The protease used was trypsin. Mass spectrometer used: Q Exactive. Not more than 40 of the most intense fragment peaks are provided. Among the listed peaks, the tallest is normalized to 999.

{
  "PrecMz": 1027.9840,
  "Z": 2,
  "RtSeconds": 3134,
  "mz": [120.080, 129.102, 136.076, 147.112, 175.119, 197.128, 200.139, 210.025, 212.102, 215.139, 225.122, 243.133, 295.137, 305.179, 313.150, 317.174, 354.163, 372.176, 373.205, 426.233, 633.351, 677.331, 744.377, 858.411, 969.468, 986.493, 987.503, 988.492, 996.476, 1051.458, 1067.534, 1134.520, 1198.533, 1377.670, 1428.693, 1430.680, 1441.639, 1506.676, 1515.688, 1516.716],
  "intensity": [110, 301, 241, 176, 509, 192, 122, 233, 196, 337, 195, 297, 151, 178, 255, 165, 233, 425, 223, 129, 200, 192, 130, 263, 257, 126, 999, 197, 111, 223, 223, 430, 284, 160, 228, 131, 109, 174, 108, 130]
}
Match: EIELEDKFENMGAQM[+15.9949]VR (prob. 0.85); or EIELEDKFENM[+15.9949]GAQMVR (prob. 0.10)
Mods: oxidation on M15
Chemical formula: C86H139N23O31S2
Precursor error: +4.2 ppm
Share of listed intensity explained: 31%
Bonds covered: 6 of 16
Order not fixed by the main ion series: E1-I2, L4-K7, E9-A13, Q14-V16
Peak assignments for the first candidate: y1 (175.119), b3 (372.176), a2 (215.139), b2 (243.133), y10 (1198.533), b3-18 (354.163), y9 (1051.458), b2-18 (225.122), b13 (1506.676), y7-64 (744.377), immonium F (120.080)
Probable second peptide in the scan: LPNTLSGGGGNVPAADNTLGTK, charge 2, m/z 1027.53; its peaks: y1 (147.112), y3 (305.179), b4 (426.233), y6 (633.351), y10 (987.503)